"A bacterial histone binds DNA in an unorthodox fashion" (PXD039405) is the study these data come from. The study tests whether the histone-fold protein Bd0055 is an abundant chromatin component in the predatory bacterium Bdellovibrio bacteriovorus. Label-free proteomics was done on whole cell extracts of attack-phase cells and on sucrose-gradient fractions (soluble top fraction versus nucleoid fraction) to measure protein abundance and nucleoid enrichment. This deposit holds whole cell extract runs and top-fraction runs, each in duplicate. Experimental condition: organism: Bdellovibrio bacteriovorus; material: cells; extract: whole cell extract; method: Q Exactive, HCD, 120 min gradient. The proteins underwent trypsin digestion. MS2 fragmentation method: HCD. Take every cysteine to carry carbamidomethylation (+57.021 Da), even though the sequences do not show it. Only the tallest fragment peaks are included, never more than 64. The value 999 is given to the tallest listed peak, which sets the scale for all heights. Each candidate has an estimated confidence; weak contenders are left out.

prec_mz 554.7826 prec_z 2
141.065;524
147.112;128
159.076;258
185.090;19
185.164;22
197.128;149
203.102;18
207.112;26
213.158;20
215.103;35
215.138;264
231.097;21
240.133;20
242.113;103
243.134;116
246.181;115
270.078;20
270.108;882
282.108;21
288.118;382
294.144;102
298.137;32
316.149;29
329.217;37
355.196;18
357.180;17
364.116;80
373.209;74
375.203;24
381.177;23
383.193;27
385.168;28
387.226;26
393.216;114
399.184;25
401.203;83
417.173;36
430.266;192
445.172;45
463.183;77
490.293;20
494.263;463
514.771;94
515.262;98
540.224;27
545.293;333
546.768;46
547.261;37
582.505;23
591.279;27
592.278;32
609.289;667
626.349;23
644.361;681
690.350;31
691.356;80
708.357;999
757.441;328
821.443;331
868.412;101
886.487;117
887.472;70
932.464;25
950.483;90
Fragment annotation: y6 708.36; b3-H2O 270.11; y6-CH4SO 644.36; y5 609.29; b2-H2O 141.07; y4 494.26; b3 288.12; y5-CH4SO 545.29; y7 821.44; y7-CH4SO 757.44; internal EI-CO 215.14; b2 159.08; y4-CH4SO 430.27; y1 147.11; y8-CH4SO 886.49; internal EI 243.13; y2 246.18; y3 393.22; y8 950.48; b4 401.20; internal DTM[Oxidation] 364.12; internal VDTM[Oxidation] 463.18; a4 373.21; y3-CH4SO 329.22; internal VD 215.10; internal VDT-H2O 298.14; y6-H2O 690.35; internal VDT 316.15; y5-H2O 591.28; b4-H2O 383.19; y3-H2O 375.20; internal IV-CO 185.16; internal TE 231.10; internal IV 213.16; internal TE-CO 203.10
Peptide: GTEIVDTM[Oxidation]VK
Reliability: confident, 99%
Modified residues: oxidation on M8 | Monoisotopic mass: 1107.5482 Da | Intensity explained: 85% | Bond coverage: 8 of 9 | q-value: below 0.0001 | Protein: Methyl-accepting chemotaxis protein (mcpA, Q6URH8) | Protein positions: 118-127 | Taxon: Bdellovibrio bacteriovorus | Neutral mass: 1107.551 Da | Order taken from the database: G1-T2